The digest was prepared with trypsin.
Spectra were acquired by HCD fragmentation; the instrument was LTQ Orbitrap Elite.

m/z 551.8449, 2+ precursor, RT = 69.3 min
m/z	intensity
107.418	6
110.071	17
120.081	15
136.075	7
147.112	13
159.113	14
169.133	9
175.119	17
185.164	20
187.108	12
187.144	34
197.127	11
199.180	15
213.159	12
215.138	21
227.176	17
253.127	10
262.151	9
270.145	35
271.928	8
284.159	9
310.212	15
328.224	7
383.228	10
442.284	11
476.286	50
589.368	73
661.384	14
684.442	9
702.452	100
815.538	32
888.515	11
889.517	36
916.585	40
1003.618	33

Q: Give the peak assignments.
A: y1 +R at 175.119; y2 +S at 262.151; y4 +TL at 476.286; y5 +I at 589.368; y6 +L at 702.452; y7 +I at 815.538; y8 +T at 916.585; y9 +S at 1003.618; b2 +VS at 187.108; y6-H2O at 684.442; b3-H2O at 270.145; b4-H2O at 383.228; a2 at 159.113; int(TI-CO) at 187.144; int(TI-H2O) at 197.127; int(IL-CO) at 199.180; int(TI) at 215.138; int(IL) at 227.176; int(TIL-H2O) at 310.212; int(TIL) at 328.224

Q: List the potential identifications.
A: VSTILITLSR (0.99)

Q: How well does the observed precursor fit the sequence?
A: Using the theoretical m/z of 551.8452, one obtains an error of -0.5 ppm.